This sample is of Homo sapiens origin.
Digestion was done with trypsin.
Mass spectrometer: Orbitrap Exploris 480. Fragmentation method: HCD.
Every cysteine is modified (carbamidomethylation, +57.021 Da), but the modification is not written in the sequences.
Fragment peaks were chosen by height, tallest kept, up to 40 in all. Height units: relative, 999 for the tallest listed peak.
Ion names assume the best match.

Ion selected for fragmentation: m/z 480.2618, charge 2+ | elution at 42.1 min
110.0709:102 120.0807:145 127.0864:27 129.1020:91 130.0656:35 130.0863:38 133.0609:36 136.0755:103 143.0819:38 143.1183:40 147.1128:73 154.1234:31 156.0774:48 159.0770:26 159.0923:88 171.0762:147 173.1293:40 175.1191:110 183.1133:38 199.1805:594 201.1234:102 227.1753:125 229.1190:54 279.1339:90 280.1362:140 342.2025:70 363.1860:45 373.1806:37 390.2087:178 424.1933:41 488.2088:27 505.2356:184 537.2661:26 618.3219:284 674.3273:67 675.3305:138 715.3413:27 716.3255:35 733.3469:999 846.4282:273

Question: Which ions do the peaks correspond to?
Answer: 733.35 y6, 199.18 a2, 618.32 y5, 846.43 y7, 505.24 y4, 390.21 y3, 227.18 b2, 175.12 y1, 201.12 int LD-28, 342.20 b3, 229.12 int LD, 373.18 y3-17, 716.33 y6-17, 488.21 y4-17, 715.34 y6-18

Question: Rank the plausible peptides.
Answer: LLDIDNTR
Assignment confidence: 99%
Next best: nothing close